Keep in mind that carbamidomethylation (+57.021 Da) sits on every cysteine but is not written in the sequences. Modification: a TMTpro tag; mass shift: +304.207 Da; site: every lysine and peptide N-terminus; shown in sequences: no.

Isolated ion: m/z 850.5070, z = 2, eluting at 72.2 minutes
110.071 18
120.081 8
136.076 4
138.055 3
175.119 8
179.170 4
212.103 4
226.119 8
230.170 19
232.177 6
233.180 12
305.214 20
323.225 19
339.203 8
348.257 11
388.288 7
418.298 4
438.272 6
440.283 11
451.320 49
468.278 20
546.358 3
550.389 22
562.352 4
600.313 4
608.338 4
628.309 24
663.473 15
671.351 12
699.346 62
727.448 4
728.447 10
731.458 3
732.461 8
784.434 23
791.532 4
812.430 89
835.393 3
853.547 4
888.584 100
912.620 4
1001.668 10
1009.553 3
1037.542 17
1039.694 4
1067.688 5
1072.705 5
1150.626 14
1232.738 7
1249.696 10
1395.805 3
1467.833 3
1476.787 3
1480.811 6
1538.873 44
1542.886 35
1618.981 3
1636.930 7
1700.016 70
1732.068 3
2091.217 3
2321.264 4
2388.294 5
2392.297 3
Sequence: YCALPQIVK - very strong, 99%
Formula: C66[13C]14H132N14[15N]4O19S
Mass error: +0.4 ppm
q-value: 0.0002
Organism: Rattus norvegicus
Order not shown by the fragments: none
Annotation:
110.071 18 ?
120.081 8 ?
136.076 4 imm. Y
138.055 3 ?
175.119 8 ?
179.170 4 ?
212.103 4 ?
226.119 8 int(PQ)
230.170 19 ?
232.177 6 ?
233.180 12 ?
305.214 20 tag ion
323.225 19 ?
339.203 8 int(LPQ)
348.257 11 ?
388.288 7 ?
418.298 4 ?
438.272 6 int(PQIV)
440.283 11 a1
451.320 49 y1
468.278 20 b1
546.358 3 ?
550.389 22 y2
562.352 4 ?
600.313 4 a2
608.338 4 ?
628.309 24 b2
663.473 15 y3
671.351 12 a3
699.346 62 b3
727.448 4 ?
728.447 10 ?
731.458 3 ?
732.461 8 ?
784.434 23 a4
791.532 4 y4
812.430 89 b4
835.393 3 ?
853.547 4 ?
888.584 100 y5
912.620 4 ?
1001.668 10 y6
1009.553 3 a6
1037.542 17 b6
1039.694 4 ?
1067.688 5 ?
1072.705 5 y7
1150.626 14 b7
1232.738 7 y8
1249.696 10 b8
1395.805 3 ?
1467.833 3 ?
1476.787 3 ?
1480.811 6 ?
1538.873 44 ?
1542.886 35 ?
1618.981 3 ?
1636.930 7 ?
1700.016 70 precursor
1732.068 3 ?
2091.217 3 ?
2321.264 4 ?
2388.294 5 ?
2392.297 3 ?

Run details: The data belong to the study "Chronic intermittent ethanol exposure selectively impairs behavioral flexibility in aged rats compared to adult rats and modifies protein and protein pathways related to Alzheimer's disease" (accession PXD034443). Species of origin: Rattus norvegicus. Conditions of this sample: material: hippocampus; time: aged (70 weeks old at start); tmt mix: ethanol gavage and water gavage rats; fraction: 16. Protein digestion was performed with trypsin. Instrument used: Q Exactive HF.